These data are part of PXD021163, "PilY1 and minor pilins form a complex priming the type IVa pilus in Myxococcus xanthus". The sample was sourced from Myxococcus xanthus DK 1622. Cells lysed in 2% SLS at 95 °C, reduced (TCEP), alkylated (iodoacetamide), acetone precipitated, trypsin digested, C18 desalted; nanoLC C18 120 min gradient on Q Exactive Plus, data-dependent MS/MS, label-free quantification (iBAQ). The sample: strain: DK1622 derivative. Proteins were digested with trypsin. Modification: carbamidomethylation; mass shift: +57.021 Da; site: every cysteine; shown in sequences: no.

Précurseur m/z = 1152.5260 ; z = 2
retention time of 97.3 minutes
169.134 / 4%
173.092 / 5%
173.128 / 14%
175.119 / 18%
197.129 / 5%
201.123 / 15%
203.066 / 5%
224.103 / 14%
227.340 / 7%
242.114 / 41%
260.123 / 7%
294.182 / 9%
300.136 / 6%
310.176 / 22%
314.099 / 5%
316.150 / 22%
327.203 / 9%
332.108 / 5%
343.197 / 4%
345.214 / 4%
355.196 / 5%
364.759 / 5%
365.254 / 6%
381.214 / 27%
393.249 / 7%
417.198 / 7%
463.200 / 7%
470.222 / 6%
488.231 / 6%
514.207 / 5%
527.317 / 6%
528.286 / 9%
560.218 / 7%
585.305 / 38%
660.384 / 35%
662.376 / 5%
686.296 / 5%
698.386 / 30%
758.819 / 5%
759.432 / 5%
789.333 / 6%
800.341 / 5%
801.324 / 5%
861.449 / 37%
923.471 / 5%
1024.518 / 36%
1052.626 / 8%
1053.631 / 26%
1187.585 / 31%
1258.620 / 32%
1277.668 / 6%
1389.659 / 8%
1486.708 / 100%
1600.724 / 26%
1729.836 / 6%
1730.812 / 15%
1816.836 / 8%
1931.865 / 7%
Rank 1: ATSLDSENPMAYYYLGFAYK - 99%
Mods: none | Chemical formula: C107H150N22O33S | Theoretical neutral mass: 2303.0456 Da | Share of listed intensity explained: 72% | Bonds covered: 16 of 19 | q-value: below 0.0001 | Taxon: Myxococcus xanthus | Neutral mass: 2303.037 Da | Order taken from the database: A1-T2, S6-E7, Y19-K20
Fragment matches:
173.092 → b2
173.128 → int(SL-CO)
201.123 → int(SL)
203.066 → int(DS)
242.114 → b3-H2O
260.123 → b3
300.136 → int(PMA)
310.176 → y2
314.099 → int(DSE-H2O)
316.150 → int(SLD)
332.108 → int(DSE)
355.196 → b4-H2O
381.214 → y3
417.198 → int(TSLD)
463.200 → int(PMAY)
470.222 → b5-H2O
488.231 → b5
528.286 → y4
585.305 → y5
686.296 → b7-H2O
698.386 → y6
789.333 → int(PMAYYY)
800.341 → b8-H2O
801.324 → b8-NH3
861.449 → y7
1024.518 → y8
1187.585 → y9
1258.620 → y10
1389.659 → y11
1486.708 → y12
1600.724 → y13
1816.836 → y15
1931.865 → y16